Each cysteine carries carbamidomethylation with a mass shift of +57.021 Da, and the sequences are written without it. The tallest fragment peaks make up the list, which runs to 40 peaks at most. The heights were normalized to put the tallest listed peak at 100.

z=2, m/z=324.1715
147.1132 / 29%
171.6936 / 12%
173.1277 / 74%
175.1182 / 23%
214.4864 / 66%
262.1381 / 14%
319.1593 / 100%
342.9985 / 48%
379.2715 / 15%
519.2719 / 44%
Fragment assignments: 147.11 y1; 262.14 y2; 319.16 y3; 519.27 y5
Sequences that fit:
1. GASIGDK (confident)
PTMs: none | Formula: C26H46N8O11 | Calculated monoisotopic mass: 646.3286 Da | Share of listed intensity explained: 44% | Bonds covered: 4 of 6 | Protein: Elongation factor Ts (tsf, P9WNM1) | Residues: 109-115 | Organism: Mycobacterium tuberculosis | Precursor neutral mass: 646.328 Da

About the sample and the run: The sample originates from Mycobacterium tuberculosis. The sample: material: cells; medium: Middlebrook 7H9 with OADC; extract: whole-cell lysate, in-gel trypsin digest. The peptides come from proteins digested with trypsin. Which instrument? Q Exactive.